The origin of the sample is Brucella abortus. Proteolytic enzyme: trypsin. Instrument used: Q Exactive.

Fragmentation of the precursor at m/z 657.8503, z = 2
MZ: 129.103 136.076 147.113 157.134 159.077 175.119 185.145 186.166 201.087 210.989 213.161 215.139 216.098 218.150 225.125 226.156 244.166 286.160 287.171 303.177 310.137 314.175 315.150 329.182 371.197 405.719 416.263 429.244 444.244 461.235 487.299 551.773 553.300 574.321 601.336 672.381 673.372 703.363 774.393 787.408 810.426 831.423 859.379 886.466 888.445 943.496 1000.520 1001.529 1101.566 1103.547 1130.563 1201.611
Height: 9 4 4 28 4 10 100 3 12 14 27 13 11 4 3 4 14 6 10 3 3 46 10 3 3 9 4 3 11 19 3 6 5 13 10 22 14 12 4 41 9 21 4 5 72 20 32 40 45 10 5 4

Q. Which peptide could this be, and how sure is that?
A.
1. LAELGGAEINEAK | 0.99

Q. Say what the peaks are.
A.
| m/z | ion |
|---|---|
| 129.10 | y1-H2O |
| 147.11 | y1 |
| 157.13 | a2 |
| 218.15 | y2 |
| 314.18 | b3 |
| 329.18 | y3-H2O |
| 461.24 | y4 |
| 574.32 | y5 |
| 703.36 | y6 |
| 774.39 | y7 |
| 831.42 | y8 |
| 888.45 | y9 |
| 1001.53 | y10 |
| 1130.56 | y11 |
| 1201.61 | y12 |

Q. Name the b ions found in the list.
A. b3.

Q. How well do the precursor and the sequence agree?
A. Taking 657.8486 as the calculated m/z, the error equals +2.5 ppm.

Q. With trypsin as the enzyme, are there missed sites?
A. No site was missed.

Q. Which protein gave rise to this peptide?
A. Tyrosine--tRNA ligase (tyrS, Q57DI5), residues 287 to 299.